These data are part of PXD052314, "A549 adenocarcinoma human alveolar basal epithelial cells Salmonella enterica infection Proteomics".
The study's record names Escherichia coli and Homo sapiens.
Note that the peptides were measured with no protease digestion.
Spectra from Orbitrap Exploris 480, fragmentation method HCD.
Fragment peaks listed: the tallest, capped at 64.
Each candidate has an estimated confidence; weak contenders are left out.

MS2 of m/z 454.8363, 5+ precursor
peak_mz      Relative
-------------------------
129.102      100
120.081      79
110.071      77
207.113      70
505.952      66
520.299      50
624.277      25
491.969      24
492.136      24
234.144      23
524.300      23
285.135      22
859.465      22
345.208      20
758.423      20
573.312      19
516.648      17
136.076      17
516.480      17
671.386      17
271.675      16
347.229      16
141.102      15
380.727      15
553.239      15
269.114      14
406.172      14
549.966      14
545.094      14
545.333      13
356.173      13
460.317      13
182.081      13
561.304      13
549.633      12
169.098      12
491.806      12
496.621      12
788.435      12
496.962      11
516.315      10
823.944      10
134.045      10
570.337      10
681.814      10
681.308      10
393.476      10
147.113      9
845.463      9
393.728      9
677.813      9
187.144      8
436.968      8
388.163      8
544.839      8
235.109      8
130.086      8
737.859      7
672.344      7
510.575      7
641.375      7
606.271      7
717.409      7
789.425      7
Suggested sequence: RKEGVFAKEVRTGGMAFHSY
Reliability: 0.99
Other possibilities: none
Molecular formula: C101H156N30O28S; Theoretical neutral mass: 2269.1426 Da; Mass error: +1.1 ppm; Share of listed intensity explained: 40%; Protein's organism: Homo sapiens
Interpreted peaks: immonium H = 110.071 | immonium F = 120.081 | immonium Y = 136.076 | y1 = 182.081 | y2 = 269.114 | internal AFH = 356.173 | y3-H2O = 388.163 | y3 = 406.172 | b14+++ = 505.952 | b15+++ = 549.633 | b15+++ isotope = 549.966 | y4 = 553.239 | b5 = 570.337 | b16+++ = 573.312 | y5-H2O = 606.271 | y5 = 624.277 | y12++ = 677.813 | b6 = 717.409 | b14++ = 758.423 | b7 = 788.435 | b15++ = 823.944 | b16++ = 859.465